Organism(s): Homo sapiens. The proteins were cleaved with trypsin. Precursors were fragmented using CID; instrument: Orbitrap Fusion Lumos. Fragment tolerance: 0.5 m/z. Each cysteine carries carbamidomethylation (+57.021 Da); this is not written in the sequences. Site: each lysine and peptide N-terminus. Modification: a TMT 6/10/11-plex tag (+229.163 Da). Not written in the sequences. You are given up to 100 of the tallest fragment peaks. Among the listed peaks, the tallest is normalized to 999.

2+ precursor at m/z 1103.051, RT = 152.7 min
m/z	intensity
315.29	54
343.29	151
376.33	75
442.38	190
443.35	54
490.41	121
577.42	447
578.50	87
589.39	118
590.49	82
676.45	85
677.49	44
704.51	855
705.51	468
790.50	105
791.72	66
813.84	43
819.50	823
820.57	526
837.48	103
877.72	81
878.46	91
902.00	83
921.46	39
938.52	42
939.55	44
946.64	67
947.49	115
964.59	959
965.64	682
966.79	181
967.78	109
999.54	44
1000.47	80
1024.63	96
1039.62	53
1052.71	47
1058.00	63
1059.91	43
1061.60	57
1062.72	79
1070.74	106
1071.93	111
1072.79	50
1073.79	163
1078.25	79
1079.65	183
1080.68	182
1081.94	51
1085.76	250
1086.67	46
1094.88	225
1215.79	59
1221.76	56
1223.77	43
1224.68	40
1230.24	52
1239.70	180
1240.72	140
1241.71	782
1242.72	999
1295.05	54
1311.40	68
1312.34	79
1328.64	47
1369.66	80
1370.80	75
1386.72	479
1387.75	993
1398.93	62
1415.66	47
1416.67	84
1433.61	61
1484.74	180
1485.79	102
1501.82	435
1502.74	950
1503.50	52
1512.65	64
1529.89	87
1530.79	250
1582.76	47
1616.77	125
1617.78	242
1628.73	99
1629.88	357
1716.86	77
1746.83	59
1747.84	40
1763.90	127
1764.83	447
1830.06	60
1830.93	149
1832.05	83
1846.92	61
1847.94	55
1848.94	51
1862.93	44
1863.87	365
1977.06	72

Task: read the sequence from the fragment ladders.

Precursor m/z 1103.051, charge 2+, neutral mass 2204.087 Da.

y ladder as read from the C-terminus, with water plus a proton (19.018) as the base:
y1 376.33: +357.31 = K(+229.16)
y2 490.41: +114.08 = N
y3 577.42: +87.01 = S
y4 676.45: +99.03 = V
y5 790.50: +114.05 = N
y6 877.72: +87.22 = S
y7 964.59: +86.87 = S
y8 1079.65: +115.06 = D
y9 1239.70: +160.05 = C(+57.02)
y10 1386.72: +147.02 = F
y11 1501.82: +115.10 = D
y12 1616.77: +114.95 = D
y13 1763.90: +147.13 = F
y14 1862.93: +99.03 = V
End of the y ladder to MH+: 342.16 = L/I with the terminal +229.16

b-ion series, N-terminus onward, starting at 1.007 (a proton):
b1 343.29: +342.28 = L/I with the terminal +229.16
b2 442.38: +99.09 = V
b3 589.39: +147.01 = F
b4 704.51: +115.12 = D
b5 819.50: +114.99 = D
b(n) 1241.71: +422.21 = an open gap
b(n) 1328.64: +86.93 = S
b(n) 1415.66: +87.02 = S
b(n) 1529.89: +114.23 = N
b(n) 1628.73: +98.84 = V
Remainder from the last b ion to MH+ minus water: 558.35 = an open gap

The peptide comes out as LVFDDFCDSSNVSNK, calculated mass 2204.083 Da. Telling L from I takes more than these masses.

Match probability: 99%
Annotated peaks:
y7: 964.59
b4: 704.51
b5: 819.50
b8: 1241.71
y7 13C: 965.64
b5 13C: 820.57
y10: 1386.72
b4 13C: 705.51
y3: 577.42
y11: 1501.82
b2: 442.38
y8: 1079.65
y9: 1239.70
y11-NH3: 1484.74
b1: 343.29
y9 13C: 1240.72
y13: 1763.90
y12: 1616.77
y2: 490.41
b3: 589.39
y7-NH3: 947.49
y5: 790.50
y11-NH3 13C: 1485.79
b12: 1628.73
y3 13C: 578.50
b11: 1529.89
y4: 676.45
y6: 877.72
y10-NH3: 1369.66
y8-NH3: 1062.72
y10-NH3 13C: 1370.80
y1: 376.33
y7-H2O: 946.64
b11-NH3: 1512.65
y13-NH3: 1746.83
y8-H2O: 1061.60
y9-H2O: 1221.76
a1: 315.29
b2 13C: 443.35
b10: 1415.66
b9: 1328.64
y14: 1862.93
y4 13C: 677.49
b8-H2O: 1223.77
a6: 938.52
y13-NH3 13C: 1747.84